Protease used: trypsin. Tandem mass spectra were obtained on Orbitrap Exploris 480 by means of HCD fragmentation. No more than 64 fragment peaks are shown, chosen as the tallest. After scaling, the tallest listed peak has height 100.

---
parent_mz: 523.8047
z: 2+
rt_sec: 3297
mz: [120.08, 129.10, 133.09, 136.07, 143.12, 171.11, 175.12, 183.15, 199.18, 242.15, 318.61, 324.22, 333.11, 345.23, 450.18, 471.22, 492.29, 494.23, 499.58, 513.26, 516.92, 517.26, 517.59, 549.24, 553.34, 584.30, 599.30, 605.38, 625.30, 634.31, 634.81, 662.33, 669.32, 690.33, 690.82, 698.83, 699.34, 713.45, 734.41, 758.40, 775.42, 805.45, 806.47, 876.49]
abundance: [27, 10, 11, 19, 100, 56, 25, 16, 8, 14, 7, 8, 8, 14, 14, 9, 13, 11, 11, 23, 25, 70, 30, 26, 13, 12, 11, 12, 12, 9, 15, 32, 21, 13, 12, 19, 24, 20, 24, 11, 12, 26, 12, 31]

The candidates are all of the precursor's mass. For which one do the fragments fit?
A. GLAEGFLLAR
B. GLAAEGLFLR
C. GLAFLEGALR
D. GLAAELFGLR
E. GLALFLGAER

The answer is D.

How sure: very high, 99%
Peak assignments: 175.12 -> y1, 345.23 -> y3, 492.29 -> y4, 605.38 -> y5, 734.41 -> y6, 805.45 -> y7, 876.49 -> y8, 171.11 -> b2, 242.15 -> b3, 143.12 -> a2, 120.08 -> immonium F